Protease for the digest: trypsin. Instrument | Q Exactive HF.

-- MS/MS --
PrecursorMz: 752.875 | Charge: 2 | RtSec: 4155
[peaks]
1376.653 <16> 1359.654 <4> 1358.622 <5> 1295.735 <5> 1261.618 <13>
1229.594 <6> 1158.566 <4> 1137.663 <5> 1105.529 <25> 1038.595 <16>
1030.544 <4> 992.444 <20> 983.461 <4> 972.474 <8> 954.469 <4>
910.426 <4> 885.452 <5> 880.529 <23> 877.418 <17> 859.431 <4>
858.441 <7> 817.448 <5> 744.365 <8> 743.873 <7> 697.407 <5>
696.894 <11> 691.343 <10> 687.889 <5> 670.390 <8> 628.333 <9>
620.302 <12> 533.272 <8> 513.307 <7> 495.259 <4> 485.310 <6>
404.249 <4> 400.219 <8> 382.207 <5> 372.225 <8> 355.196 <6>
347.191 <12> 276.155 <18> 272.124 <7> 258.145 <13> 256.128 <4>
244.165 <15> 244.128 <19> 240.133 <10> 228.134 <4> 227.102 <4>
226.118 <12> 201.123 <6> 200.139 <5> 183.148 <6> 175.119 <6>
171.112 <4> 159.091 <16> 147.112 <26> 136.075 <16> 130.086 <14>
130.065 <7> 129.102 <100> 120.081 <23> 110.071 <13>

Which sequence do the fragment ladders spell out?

The precursor appears at m/z 752.875 with charge 2+; its neutral mass is 1503.735 Da.

Beginning at water plus a proton (19.018), read the y ions from the C-terminus:
y1 147.112: +128.094 = K
y2 276.155: +129.043 = E
y3 347.191: +71.036 = A
y4 533.272: +186.081 = W
y5 620.302: +87.030 = S
y6 691.343: +71.041 = A
y7 877.418: +186.075 = W
y8 992.444: +115.026 = D
y9 1105.529: +113.085 = L/I
y ion 1261.618: +156.089 = a gap that could be R, or G + V
y ion 1376.653: +115.035 = D
Beyond the last y ion, up to the whole peptide (MH+): 128.09 = K

b series, read from the N-terminus, starting from a proton (1.007):
b2 244.128: +243.121 = a gap that could be D + K, or G + W, or R + S
b ion 400.219: +156.091 = a gap that could be R, or G + V
b ion 513.307: +113.088 = L/I
b ion 628.333: +115.026 = D
b ion 885.452: +257.119 = a gap that could be A + W, or E + K, or E + Q
b ion 972.474: +87.022 = S
b ion 1158.566: +186.092 = W
b ion 1229.594: +71.028 = A
b ion 1358.622: +129.028 = E
MH+ less water exceeds the last b ion by 128.11, corresponding to K

Together the steps give KD[156.091 Da]LDWASWAEK, with each open stretch written as its mass. Each L may be isoleucine.

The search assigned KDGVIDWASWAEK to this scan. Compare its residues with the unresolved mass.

The gap of 156.091 is GV, calculated 156.090.
Calculated mass 1503.736 Da; observed 1503.735 Da.

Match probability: 99%
Labelled peaks: y(1) 147.112 | y(2) 276.155 | y(3) 347.191 | y(4) 533.272 | y(5) 620.302 | y(6) 691.343 | y(7) 877.418 | y(8) 992.444 | y(9) 1105.529 | y(11) 1261.618 | y(12) 1376.653 | b(2) 244.128 | b(4) 400.219 | b(5) 513.307 | b(6) 628.333 | b(8) 885.452 | b(9) 972.474 | b(10) 1158.566 | b(11) 1229.594 | b(12) 1358.622 | y(1)-H2O 129.102 | y(1)-NH3 130.086 | y(2)-H2O 258.145 | b(2)-H2O 226.118 | b(2)-NH3 227.102 | b(4)-H2O 382.207 | b(9)-H2O 954.469 | a(4) 372.225 | a(5) 485.310 | prec-H2O++ 743.873 | prec-NH3++ 744.365 | int DGV 272.124 | imm(W) 159.091